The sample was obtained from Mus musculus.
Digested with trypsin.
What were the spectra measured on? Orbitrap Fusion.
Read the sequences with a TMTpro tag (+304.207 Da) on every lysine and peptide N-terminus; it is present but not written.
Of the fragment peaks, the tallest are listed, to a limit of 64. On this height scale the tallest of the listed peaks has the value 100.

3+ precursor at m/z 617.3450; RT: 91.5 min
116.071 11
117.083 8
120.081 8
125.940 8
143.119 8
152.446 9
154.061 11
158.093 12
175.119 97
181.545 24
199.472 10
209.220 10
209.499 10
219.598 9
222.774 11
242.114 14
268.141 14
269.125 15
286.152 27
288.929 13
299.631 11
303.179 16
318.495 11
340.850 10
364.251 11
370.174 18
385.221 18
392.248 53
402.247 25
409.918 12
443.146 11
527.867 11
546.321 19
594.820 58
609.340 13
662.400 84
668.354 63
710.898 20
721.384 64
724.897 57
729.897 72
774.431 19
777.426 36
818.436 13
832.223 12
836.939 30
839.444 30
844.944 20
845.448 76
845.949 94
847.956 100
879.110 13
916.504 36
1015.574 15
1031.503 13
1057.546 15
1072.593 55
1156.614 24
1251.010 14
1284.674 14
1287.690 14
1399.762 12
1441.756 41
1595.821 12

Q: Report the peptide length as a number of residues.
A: 14 residues.

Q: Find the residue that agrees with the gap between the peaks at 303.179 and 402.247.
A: The match is valine (V): gap 99.068, residue mass 99.068.

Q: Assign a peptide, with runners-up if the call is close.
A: SPGSQGVRDFIVQR, 99%

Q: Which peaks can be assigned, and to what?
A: immonium F (120.081), y1-NH3 (158.093), y1 (175.119), internal-PGS (242.114), y2-NH3 (286.152), y2 (303.179), a1 (364.251), internal-PGSQ (370.174), y3-NH3 (385.221), b1 (392.248), y3 (402.247), b3 (546.321), b9++ (594.820), y10++ (609.340), y5 (662.400), b10++ (668.354), y13-NH3++ (721.384), b11++ (724.897), y13++ (729.897), b12++ (774.431), y6 (777.426), b6 (818.436), y7-NH3 (916.504), y8-NH3 (1015.574), y9-NH3 (1072.593), y11-NH3 (1287.690), y13-NH3 (1441.756)

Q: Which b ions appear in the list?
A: b1, b3, b6, b9, b10, b11 and b12.